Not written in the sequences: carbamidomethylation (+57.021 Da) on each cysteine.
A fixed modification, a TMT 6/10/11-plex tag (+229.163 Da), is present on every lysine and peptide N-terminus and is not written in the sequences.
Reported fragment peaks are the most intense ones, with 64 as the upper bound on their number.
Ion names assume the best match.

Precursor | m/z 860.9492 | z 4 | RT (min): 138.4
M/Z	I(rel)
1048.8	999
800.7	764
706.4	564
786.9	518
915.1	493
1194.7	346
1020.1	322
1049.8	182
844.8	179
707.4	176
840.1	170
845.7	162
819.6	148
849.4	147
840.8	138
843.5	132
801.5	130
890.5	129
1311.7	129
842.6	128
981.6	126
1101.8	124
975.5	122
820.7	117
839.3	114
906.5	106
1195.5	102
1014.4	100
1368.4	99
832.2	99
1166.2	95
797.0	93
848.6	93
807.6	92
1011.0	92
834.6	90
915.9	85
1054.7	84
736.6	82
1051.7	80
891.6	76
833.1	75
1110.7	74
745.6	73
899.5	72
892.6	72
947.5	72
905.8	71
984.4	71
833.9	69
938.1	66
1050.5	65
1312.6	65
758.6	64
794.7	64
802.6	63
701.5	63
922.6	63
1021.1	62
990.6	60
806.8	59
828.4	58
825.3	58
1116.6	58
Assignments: 701.5 = b5; 706.4 = y6; 707.4 = y6 13C; 736.6 = y20+++; 758.6 = y13++; 819.6 = y7; 890.5 = y8; 891.6 = y8 13C; 915.1 = b16++; 947.5 = b7; 975.5 = y17++; 1011.0 = b18-H2O++; 1014.4 = b27+++; 1020.1 = b18++; 1101.8 = b19++; 1110.7 = y10; 1166.2 = b20++; 1194.7 = b21++; 1311.7 = b23++; 1368.4 = b24++
Peptide matches:
1) TTGIVMDS(+27.99)GDGVTHTVPIYEGYALPHAILR: toss-up
2) TTGIVMDSGDGVT(+27.99)HTVPIYEGYALPHAILR: long shot
3) TTGIVMDSGDGVTHT(+27.99)VPIYEGYALPHAILR: long shot
The site of the modification is ambiguous.
Observed mass: 3439.768 Da

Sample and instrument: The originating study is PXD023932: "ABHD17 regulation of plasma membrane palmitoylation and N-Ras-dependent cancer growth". The sample was sourced from Homo sapiens. Sample details: strain: OCI-AML3; material: cells. The digest was prepared with trypsin. Spectra were acquired by CID fragmentation. Fragment masses are of low resolution, good to about 0.5 m/z.